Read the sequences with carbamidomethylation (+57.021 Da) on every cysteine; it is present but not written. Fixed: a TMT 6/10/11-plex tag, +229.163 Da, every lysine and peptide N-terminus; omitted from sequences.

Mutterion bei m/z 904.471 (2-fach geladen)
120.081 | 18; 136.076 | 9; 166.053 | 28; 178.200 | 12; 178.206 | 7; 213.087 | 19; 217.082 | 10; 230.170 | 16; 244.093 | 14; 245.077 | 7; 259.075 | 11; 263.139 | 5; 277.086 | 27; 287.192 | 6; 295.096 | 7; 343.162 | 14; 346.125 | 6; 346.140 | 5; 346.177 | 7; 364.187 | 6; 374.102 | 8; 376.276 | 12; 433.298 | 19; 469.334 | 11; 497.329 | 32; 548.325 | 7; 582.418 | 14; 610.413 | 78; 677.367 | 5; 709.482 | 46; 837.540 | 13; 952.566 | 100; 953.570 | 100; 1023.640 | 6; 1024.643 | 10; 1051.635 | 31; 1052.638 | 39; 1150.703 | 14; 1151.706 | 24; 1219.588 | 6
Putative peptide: GPLLVQDVVFTDEM(ox)
How sure: 0.99
Mods: oxidation on M14 | Monoisotopic mass: 1806.9276 Da | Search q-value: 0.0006 | Cleavage: one end was not made by the enzyme
Ions assigned: 166.053 -> y1, 295.096 -> y2, 287.192 -> b1, 497.329 -> b3, 610.413 -> b4, 709.482 -> b5, 837.540 -> b6, 952.566 -> b7, 1051.635 -> b8, 1150.703 -> b9, 277.086 -> y2-H2O, 346.125 -> y3-CH4SO, 469.334 -> a3, 582.418 -> a4, 1023.640 -> a8, 217.082 -> internal TD, 244.093 -> internal QD, 245.077 -> internal DE, 343.162 -> internal VQD, 120.081 -> immonium F, 230.170 -> tag ion, 953.570 -> b7 isotope, 1052.638 -> b8 isotope

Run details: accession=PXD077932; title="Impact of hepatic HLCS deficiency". Organism(s): Mus musculus. Experimental condition: run type: fraction series; material: liver; genotype: Hlcs floxed; time: 24 h fasted; tmt mix: eGFP-injected control and iCre-injected Hlcs liver knockout; fraction: 1. The peptides come from proteins digested with trypsin. MS2 spectra: HCD, acquired on Orbitrap Fusion Lumos.